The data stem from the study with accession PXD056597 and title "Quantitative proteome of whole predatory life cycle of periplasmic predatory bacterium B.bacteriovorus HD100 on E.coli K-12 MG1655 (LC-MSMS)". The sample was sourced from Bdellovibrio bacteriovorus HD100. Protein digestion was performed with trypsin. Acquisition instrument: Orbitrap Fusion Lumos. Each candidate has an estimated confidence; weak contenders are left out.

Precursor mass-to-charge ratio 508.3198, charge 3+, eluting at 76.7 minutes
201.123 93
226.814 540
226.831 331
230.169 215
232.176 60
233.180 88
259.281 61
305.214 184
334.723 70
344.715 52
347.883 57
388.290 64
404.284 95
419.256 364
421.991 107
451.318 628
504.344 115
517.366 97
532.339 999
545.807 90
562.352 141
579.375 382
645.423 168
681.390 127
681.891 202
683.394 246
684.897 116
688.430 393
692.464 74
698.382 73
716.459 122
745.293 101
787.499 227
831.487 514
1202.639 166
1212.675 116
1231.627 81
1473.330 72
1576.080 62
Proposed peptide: (+304.21)-NILADLQK(+304.21)
How sure: 99%
Calculated mass: 1521.9376 Da | Share of listed intensity explained: 48% | Cleavages seen: 7 of 7 | Protein: Putative Lysophospholipase (Bd1415, Q6MN47) | Position in protein: 203-210 | Protein's organism: Bdellovibrio bacteriovorus | Measured neutral mass: 1521.938 Da
Labelled peaks: 305.214: whole tag; 419.256: b1+; 451.318: y1+; 504.344: a2+; 532.339: b2+; 562.352: y2-NH3+; 579.375: y2+; 645.423: b3+; 692.464: y3+; 716.459: b4+; 831.487: b5+